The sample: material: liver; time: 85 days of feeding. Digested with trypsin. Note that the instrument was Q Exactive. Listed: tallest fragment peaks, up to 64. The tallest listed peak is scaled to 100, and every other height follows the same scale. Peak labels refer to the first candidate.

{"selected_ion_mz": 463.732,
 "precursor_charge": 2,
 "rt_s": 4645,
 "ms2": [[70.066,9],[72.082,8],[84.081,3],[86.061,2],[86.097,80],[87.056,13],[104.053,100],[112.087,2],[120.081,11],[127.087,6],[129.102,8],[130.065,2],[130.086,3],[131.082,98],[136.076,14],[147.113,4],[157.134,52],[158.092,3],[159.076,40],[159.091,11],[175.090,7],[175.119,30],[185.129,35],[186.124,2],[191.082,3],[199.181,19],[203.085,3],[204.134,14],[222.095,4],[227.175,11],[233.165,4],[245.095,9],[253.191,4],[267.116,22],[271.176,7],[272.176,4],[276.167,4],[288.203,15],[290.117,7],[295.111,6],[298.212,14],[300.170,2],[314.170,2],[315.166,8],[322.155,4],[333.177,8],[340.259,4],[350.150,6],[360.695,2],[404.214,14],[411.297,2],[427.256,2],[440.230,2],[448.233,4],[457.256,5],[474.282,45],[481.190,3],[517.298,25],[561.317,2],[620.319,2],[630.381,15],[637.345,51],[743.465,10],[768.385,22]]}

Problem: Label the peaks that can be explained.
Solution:
175.119: y1
288.203: y2
474.282: y3
637.345: y4
768.385: y5
159.076: b2
290.117: b3
158.092: y1-NH3
271.176: y2-NH3
457.256: y3-NH3
620.319: y4-NH3
131.082: a2
175.090: int(AM-CO)
203.085: int(AM)
267.116: int(MY-CO)
272.176: int(WL-CO)
295.111: int(MY)
300.170: int(WL)
322.155: int(YW-CO)
350.150: int(YW)
481.190: int(MYW)
86.097: Imm-L/I
104.053: Imm-M
112.087: Imm-R-NH3
136.076: Imm-Y
159.091: Imm-W

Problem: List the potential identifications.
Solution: SAMYWLR
Estimated confidence: 0.99
Next best: none close
Likely co-fragmented peptide: ALLILAEGK/2 at m/z 464.30, with y1 147.113, b2 185.129, y2 204.134, b3 298.212, y3 333.177, y4 404.214, b4 411.297, y5 517.298, y6 630.381, y7 743.465